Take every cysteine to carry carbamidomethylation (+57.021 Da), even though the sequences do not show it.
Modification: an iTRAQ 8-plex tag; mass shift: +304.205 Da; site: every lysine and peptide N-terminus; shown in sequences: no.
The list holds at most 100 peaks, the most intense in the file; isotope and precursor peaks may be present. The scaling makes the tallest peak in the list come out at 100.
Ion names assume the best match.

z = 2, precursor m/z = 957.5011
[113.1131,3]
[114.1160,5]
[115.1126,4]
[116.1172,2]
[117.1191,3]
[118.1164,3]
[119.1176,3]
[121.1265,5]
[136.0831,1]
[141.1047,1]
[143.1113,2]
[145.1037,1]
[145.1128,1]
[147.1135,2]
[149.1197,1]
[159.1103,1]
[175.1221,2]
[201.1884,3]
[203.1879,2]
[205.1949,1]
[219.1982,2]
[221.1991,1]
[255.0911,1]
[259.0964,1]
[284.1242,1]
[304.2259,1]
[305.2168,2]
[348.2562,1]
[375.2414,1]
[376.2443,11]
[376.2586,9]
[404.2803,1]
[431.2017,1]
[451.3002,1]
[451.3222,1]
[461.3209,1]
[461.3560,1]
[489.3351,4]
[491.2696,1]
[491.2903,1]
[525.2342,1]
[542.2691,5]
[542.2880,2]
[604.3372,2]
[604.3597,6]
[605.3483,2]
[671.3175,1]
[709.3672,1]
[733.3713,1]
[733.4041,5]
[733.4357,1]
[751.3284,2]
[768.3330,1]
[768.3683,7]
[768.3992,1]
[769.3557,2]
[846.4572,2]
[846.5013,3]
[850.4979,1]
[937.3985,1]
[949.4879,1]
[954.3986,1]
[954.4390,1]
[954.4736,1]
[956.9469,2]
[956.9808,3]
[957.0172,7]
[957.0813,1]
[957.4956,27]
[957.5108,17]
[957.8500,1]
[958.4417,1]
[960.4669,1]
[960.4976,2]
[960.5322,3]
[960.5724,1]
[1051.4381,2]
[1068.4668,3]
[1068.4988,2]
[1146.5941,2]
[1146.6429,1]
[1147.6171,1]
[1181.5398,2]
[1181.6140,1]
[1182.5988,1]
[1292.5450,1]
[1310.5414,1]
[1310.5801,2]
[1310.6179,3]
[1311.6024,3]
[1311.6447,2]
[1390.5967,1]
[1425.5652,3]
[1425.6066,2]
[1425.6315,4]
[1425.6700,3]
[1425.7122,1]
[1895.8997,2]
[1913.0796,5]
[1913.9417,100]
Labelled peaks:
- 113.11: reporter ion
- 114.12: reporter ion
- 115.11: reporter ion
- 116.12: reporter ion
- 117.12: reporter ion
- 118.12: reporter ion
- 119.12: reporter ion
- 175.12: y1
- 284.12: int PEG
- 348.26: a1
- 376.24: b1
- 489.34: b2
- 542.27: y4
- 604.36: b3
- 671.32: y5
- 733.40: b4
- 751.33: y6-17
- 768.37: y6
- 846.50: b5
- 954.44: y7
- 957.50: precursor^2
- 960.53: b6
- 1068.50: y8
- 1146.59: b7
- 1310.62: y10
- 1425.63: y11
Call: AIDEINWPEGFYR 99%
PTMs: only the fixed ones | Molecular formula: C82[13C]7H128N21[15N]O25 | Matched intensity: 32% | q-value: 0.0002 | Taxon: Arachis hypogaea | Observed mass: 1912.988 Da | Order taken from the database: G10-Y12

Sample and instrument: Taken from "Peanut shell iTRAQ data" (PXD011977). Source organism: Arachis hypogaea. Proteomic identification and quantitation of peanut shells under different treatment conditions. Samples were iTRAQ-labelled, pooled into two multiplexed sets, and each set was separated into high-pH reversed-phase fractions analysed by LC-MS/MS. Sample conditions: run type: fraction series; material: shell; extract: high-pH reversed-phase peptide fraction; itraq channels: mixed treatment conditions. Peptides were generated by digestion with trypsin. Data acquired on TripleTOF 5600.